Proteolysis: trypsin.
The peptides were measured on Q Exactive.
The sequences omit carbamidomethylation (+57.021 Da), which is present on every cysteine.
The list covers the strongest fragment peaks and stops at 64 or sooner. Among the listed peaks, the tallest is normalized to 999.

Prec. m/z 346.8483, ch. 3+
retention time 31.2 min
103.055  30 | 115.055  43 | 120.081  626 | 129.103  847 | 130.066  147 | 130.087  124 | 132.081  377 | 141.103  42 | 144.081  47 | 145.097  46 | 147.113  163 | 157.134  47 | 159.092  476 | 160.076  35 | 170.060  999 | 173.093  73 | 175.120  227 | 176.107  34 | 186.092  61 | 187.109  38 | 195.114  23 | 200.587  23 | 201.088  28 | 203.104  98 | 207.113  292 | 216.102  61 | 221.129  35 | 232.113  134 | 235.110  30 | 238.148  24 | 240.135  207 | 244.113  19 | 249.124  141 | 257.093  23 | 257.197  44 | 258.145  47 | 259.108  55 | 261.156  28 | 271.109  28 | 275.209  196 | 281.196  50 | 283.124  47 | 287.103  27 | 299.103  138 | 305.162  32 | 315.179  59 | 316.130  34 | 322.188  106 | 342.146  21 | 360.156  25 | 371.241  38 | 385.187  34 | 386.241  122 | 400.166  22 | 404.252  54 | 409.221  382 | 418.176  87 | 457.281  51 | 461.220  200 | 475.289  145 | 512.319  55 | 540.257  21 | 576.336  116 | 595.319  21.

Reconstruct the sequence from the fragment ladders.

Precursor: m/z 346.8483; charge: 3+; neutral mass: 1037.523 Da.

y-ion series, C-terminus onward, starting at 19.018 (water plus a proton):
y1 147.113: +128.095 = K
y2 275.209: +128.096 = K
y3 404.252: +129.043 = E
y4 475.289: +71.037 = A
y5 576.336: +101.047 = T
Interval from the last y ion to the full peptide (MH+): 462.19 = a stretch of undetermined residues

What the steps support is <gap 462.19>TAEKK; they leave the rest open.

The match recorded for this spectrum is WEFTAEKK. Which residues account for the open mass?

462.19 = WEF (calculated 462.190)
Peptide mass: 1037.518 Da (calculated).

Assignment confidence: very high, 99%
Fragment ions:
immonium F	120.08
y1-H2O	129.10
y1-NH3	130.09
y1	147.11
immonium W	159.09
y4^2+	238.15
y2-H2O	257.20
y2	275.21
b2	316.13
y3-H2O	386.24
y3	404.25
y4-H2O	457.28
y4	475.29
y5	576.34